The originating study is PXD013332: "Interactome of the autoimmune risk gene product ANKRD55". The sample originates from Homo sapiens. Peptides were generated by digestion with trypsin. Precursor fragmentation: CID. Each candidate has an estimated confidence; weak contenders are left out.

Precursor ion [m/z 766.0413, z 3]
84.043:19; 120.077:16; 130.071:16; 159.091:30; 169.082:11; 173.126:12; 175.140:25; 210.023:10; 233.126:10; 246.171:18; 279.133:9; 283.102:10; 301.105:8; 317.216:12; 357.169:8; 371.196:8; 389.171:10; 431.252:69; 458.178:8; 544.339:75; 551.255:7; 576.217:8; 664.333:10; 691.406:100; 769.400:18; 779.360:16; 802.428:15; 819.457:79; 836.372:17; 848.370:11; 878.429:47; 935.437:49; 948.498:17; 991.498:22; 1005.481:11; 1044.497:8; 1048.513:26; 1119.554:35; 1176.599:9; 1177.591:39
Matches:
* FLSPGSSRQC(cam)GASDGGGGVSRTR [60%]
Ion assignments:
- 84.043: Q-NH3 immonium
- 120.077: a1
- 130.071: y2-NH3 2+
- 551.255: y12-H2O 2+
- 1048.513: y11
- 1119.554: y12
- 1176.599: y13